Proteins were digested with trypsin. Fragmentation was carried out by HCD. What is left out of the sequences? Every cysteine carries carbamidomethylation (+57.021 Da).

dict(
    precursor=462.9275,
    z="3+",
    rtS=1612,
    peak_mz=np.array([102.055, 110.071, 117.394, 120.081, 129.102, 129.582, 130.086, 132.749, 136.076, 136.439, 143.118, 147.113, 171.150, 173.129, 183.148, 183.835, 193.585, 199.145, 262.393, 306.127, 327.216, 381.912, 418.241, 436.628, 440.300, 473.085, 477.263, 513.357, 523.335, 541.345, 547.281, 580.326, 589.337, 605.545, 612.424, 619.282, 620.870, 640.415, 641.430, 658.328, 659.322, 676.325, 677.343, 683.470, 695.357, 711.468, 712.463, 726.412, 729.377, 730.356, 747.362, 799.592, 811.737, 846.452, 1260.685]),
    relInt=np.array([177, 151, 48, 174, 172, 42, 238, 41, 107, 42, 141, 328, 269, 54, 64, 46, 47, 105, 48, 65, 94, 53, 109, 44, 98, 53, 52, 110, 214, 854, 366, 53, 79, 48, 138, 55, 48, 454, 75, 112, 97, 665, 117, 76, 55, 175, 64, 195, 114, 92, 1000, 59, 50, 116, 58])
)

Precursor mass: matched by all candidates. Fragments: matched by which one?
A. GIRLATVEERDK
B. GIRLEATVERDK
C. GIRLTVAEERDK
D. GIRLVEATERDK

Option C: GIRLTVAEERDK. The b and y ion matches total 6 for A, 5 for B, 9 for C and 5 for D.

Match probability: 99%
Ion assignments:
- immonium E, 102.055
- y1-H2O, 129.102
- y1-NH3, 130.086
- a2, 143.118
- y1, 147.113
- b3, 327.216
- y3, 418.241
- b4, 440.300
- b5-H2O, 523.335
- b5, 541.345
- y4, 547.281
- b6, 640.415
- y5, 676.325
- y6, 747.362